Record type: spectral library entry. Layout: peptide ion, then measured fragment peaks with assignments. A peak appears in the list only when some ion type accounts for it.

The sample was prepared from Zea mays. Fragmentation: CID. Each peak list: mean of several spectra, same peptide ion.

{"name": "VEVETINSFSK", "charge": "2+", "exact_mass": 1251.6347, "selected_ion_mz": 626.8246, "ms2": [[201.119, 16, "a2+"], [229.113, 21, "b2+"], [328.178, 12, "b3+"], [349.144, 3, "int. NSF"], [358.157, 4, "int. EVE"], [381.209, 6, "y3+"], [457.219, 7, "b4+"], [458.212, 2, "int. ETIN"], [468.242, 10, "y4+"], [503.757, 10, "y9-H2O++"], [512.760, 5, "y9++"], [540.257, 4, "b5-H2O+"], [558.277, 4, "b5+"], [565.256, 3, "y5-NH3+"], [568.275, 5, "y10-H2O++"], [577.278, 3, "y10++"], [582.280, 33, "y5+"], [617.808, 6, "prec-H2O++"], [618.306, 6, "prec-NH3++"], [653.336, 5, "b6-H2O+"], [671.356, 3, "b6+"], [678.342, 4, "y6-NH3+"], [695.360, 34, "y6+"], [778.396, 4, "y7-H2O+"], [779.410, 2, "y7-NH3+"], [796.408, 81, "y7+"], [872.415, 3, "b8+"], [907.438, 15, "y8-H2O+"], [925.451, 92, "y8+"], [1024.515, 100, "y9+"], [1135.547, 8, "y10-H2O+"], [1153.565, 18, "y10+"]]}
Assignment confidence: 0.99

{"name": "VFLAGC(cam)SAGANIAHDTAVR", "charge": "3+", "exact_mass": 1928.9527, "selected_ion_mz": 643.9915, "ms2": [[219.145, 21, "a2+"], [247.139, 27, "b2+"], [360.221, 23, "b3+"], [446.267, 23, "y4+"], [561.290, 19, "y5+"], [562.788, 25, "y11++"], [598.300, 22, "y12++"], [641.819, 50, "y13++"], [698.347, 62, "y6+"], [721.832, 25, "y14++"], [750.344, 94, "y15++"], [769.385, 76, "y7+"], [777.354, 13, "y16-NH3++"], [777.854, 13, "y16-NH3++ M+1"], [785.862, 100, "y16++"], [842.402, 52, "y17++"], [882.465, 25, "y8+"], [915.933, 12, "y18++"], [996.507, 29, "y9+"], [1067.547, 12, "y10+"], [1124.567, 35, "y11+"], [1195.602, 10, "y12+"]]}
Assignment confidence: 0.99

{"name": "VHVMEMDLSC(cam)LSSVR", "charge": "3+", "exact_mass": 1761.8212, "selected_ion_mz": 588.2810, "ms2": [[237.130, 10, "b2+"], [336.197, 13, "b3+"], [361.213, 13, "y3+"], [448.244, 80, "y4+"], [467.237, 8, "b4+"], [561.327, 80, "y5+"], [596.277, 34, "b5+"], [721.356, 88, "y6+"], [727.318, 18, "b6+"], [790.377, 11, "y7-H2O+"], [808.386, 90, "y7+"], [842.342, 100, "b7+"], [921.466, 8, "y8+"], [927.430, 8, "a8+"], [955.425, 24, "b8+"], [1024.448, 16, "b9-H2O+"], [1042.458, 13, "b9+"]]}
Assignment confidence: 0.99

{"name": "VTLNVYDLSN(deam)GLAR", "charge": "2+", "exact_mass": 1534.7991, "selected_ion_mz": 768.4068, "ms2": [[296.190, 8, "b3-H2O+"], [416.257, 13, "y4+"], [428.247, 21, "b4+"], [509.299, 10, "b5-H2O+"], [510.292, 18, "b5-NH3+"], [527.315, 28, "b5+"], [531.278, 21, "y5+"], [618.315, 45, "y6+"], [668.332, 11, "y12++"], [673.356, 6, "b6-NH3+"], [731.400, 34, "y7+"], [732.392, 21, "y7+ M+1"], [759.881, 14, "prec-NH3++"], [805.398, 8, "b7+"], [846.419, 50, "y8+"], [1009.482, 100, "y9+"], [1108.545, 30, "y10+"], [1109.562, 18, "y10+ M+1"], [1222.591, 20, "y11+"], [1335.678, 9, "y12+"]]}
Assignment confidence: 0.99